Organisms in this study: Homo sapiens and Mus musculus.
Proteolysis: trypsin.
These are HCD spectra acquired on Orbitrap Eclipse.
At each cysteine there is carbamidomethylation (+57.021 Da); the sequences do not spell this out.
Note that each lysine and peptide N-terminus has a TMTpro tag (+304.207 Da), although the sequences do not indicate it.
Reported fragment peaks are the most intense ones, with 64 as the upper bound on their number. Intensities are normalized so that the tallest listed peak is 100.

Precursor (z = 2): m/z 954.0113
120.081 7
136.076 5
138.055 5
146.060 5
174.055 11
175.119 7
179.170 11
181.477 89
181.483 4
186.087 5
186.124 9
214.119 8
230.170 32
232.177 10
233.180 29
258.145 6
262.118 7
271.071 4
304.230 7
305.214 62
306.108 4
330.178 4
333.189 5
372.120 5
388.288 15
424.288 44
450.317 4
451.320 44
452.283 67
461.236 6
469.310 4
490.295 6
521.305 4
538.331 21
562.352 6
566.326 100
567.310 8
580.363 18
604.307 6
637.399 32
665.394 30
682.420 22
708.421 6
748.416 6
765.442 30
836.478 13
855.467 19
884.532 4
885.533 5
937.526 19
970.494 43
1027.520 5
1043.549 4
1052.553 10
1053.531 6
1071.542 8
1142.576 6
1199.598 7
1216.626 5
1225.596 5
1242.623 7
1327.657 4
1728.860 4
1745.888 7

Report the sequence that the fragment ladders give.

The precursor's neutral mass is 1906.008 Da, given m/z 954.0113 and charge 2+.

Starting from water plus a proton (19.018), the y series reads from the C-terminus:
y1 451.320: +432.302 = K(+304.21)
y2 580.363: +129.043 = E
y3 708.421: +128.058 = Q
y4 765.442: +57.021 = G
y5 836.478: +71.036 = A
y6 937.526: +101.048 = T
y7 1052.553: +115.027 = D
y8 1242.623: +190.070 = W(+3.99)
Interval from the last y ion to the full peptide (MH+): 664.39 = an unresolved gap

The b-ion series, read from the N-terminus, with a start of 1.007 (one proton):
b1 452.283: +451.276 = F with the terminal +304.21
b2 566.326: +114.043 = N
b3 665.394: +99.068 = V
b4 855.467: +190.073 = W(+3.99)
b5 970.494: +115.027 = D
b6 1071.542: +101.048 = T
b7 1142.576: +71.034 = A
b8 1199.598: +57.022 = G
b9 1327.657: +128.059 = Q
Going from the last b ion to the whole peptide (MH+ minus water): 561.35 = maybe E + K(+304.21); order not shown

The matched peptide reads FNVW[+3.9949]DTAGQEK and has a calculated mass of 1906.008 Da.

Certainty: highly likely
Ions assigned:
120.08 Imm-F
186.09 int. GQ
186.12 int. NV-CO
214.12 int. NV
305.21 tag ion
306.11 int. W[+3.9949]D
424.29 a1
451.32 y1
452.28 b1
538.33 a2
562.35 y2-H2O
566.33 b2
580.36 y2
637.40 a3
665.39 b3
708.42 y3
748.42 y4-NH3
765.44 y4
836.48 y5
855.47 b4
937.53 y6
970.49 b5
1043.55 a6
1052.55 y7
1053.53 b6-H2O
1071.54 b6
1142.58 b7
1199.60 b8
1225.60 y8-NH3
1242.62 y8
1327.66 b9